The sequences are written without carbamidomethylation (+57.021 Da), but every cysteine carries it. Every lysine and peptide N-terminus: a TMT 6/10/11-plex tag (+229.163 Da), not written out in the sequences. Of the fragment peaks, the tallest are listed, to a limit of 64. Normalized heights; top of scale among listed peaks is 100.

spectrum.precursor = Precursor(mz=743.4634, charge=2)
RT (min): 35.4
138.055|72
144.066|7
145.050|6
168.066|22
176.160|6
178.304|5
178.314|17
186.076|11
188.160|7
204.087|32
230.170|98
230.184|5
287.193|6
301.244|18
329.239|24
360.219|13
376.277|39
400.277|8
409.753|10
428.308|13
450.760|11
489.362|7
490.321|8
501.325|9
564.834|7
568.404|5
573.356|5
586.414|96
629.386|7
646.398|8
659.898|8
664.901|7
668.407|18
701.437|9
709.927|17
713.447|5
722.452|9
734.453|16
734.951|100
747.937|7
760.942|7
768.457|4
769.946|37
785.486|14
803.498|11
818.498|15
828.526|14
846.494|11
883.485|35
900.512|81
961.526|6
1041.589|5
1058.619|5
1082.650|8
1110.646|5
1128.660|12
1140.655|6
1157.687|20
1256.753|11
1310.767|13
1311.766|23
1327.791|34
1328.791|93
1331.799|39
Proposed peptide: VVSNRDPLK - 99%
Calculated mass: 1484.9081 Da | Precursor mass error: +2.8 ppm | Intensity explained: 49% | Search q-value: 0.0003 | Observed mass: 1484.912 Da
Matched peaks: 734.951 precursor-NH3++ | 230.170 cleaved tag | 586.414 y3 | 900.512 b6 | 376.277 y1 | 883.485 b6-NH3 | 329.239 b1 | 1157.687 y8 | 301.244 a1 | 734.453 precursor-H2O++ | 785.486 b5 | 428.308 b2 | 450.760 b6++ | 701.437 y4 | 1082.650 a8 | 489.362 y2 | 629.386 b4 | 1140.655 y8-NH3 | 1058.619 y7 | 568.404 y3-H2O | 1110.646 b8 | 1041.589 y7-NH3 | 768.457 b5-NH3

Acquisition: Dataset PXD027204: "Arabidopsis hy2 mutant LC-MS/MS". This one is from Arabidopsis thaliana. Experimental condition: strain: Col-4; material: seedlings; genotype: wild type; medium: half-strength Murashige and Skoog, 1% sucrose, agar; fraction: 5. For digestion, trypsin was used. Mass spectrometer: Orbitrap Fusion Lumos. Fragmentation method: HCD.